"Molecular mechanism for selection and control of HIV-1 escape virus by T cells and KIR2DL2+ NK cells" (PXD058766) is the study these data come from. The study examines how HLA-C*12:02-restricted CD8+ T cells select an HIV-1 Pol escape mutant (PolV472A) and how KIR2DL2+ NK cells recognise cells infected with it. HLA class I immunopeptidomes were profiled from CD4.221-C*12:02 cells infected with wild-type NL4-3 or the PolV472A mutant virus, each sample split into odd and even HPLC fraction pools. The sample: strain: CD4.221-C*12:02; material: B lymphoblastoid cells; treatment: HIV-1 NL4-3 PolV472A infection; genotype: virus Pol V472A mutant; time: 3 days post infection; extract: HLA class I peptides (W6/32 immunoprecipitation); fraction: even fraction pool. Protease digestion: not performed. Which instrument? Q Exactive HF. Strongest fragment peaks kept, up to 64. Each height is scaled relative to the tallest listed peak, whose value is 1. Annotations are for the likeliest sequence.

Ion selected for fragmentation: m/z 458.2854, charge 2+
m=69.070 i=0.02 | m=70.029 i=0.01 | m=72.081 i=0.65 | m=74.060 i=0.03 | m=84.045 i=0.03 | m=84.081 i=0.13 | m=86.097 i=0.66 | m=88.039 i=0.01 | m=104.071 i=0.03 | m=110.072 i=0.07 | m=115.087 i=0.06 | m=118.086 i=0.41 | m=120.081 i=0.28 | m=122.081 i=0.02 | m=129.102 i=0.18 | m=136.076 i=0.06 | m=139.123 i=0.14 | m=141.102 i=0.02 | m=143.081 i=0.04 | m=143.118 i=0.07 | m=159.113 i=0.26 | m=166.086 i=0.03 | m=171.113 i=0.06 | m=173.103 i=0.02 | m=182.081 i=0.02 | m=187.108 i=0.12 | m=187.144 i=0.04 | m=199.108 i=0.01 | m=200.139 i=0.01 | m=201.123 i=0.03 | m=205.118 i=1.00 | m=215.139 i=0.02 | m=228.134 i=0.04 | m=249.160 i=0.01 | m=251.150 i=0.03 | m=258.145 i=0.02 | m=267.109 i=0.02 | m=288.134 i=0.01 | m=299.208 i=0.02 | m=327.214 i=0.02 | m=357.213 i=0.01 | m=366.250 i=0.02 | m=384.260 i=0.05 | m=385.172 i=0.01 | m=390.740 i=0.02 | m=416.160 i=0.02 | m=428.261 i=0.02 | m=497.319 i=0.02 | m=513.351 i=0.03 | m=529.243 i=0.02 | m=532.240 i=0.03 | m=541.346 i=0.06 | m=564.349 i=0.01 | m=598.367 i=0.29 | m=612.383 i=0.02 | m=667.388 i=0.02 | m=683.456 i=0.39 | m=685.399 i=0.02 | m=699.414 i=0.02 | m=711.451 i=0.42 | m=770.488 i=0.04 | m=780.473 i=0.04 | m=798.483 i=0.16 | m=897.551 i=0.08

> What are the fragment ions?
{"72.08": "V immonium", "74.06": "T immonium", "86.10": "L/I immonium", "118.09": "y1", "143.12": "a2", "171.11": "b2", "187.11": "y2-H2O", "187.14": "internal-TI-CO", "201.12": "internal-IS", "205.12": "y2", "215.14": "internal-TI", "258.15": "internal-GIS", "327.21": "b3", "357.21": "y4-H2O", "390.74": "b8-H2O^2+", "428.26": "b4", "513.35": "a5", "541.35": "b5", "598.37": "b6", "683.46": "a7", "711.45": "b7", "770.49": "a8", "780.47": "b8-H2O", "798.48": "b8"}

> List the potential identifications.
  VARTIGISV	confident

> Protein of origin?
Large ribosomal subunit protein eL13 (RPL13, P26373, Homo sapiens), residues 90 to 98.

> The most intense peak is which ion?
That's y2 at m/z 205.118, in other words the last 2 residues (SV), charge 1+.

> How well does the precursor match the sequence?
The calculated value is m/z 458.2847, and the resulting error is +1.5 ppm.